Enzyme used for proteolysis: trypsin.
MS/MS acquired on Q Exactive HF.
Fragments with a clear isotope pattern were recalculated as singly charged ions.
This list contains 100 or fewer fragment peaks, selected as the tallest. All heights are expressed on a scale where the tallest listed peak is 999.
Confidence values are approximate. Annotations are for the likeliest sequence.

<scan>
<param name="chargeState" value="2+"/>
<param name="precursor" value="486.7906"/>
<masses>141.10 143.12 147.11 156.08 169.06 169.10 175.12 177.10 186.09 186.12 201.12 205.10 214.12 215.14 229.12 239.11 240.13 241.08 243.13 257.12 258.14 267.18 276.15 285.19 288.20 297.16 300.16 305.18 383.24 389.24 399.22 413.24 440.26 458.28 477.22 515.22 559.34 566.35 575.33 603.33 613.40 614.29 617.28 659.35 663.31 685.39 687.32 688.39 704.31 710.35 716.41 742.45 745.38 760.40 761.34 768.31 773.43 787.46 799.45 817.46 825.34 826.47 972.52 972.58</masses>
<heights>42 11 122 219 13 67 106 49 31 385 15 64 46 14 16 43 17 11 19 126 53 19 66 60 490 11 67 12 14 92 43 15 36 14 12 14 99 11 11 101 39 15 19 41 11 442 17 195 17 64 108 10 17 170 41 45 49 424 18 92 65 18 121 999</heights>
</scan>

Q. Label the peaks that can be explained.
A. 787.46: y7; 186.12: b2; 688.39: y6; 147.11: y1; 559.34: y5; 389.24: y3; 169.10: b2-NH3; 300.16: VEA internal; 276.15: y2; 285.19: b3; 258.14: y2-H2O; 399.22: VEAV internal; 267.18: b3-H2O; 826.47: b8; 413.24: EAVL internal; 458.28: y8++

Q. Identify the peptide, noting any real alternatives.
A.
1. GKVEAVLEK | 99%

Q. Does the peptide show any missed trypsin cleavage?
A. 1, C-terminal to K2.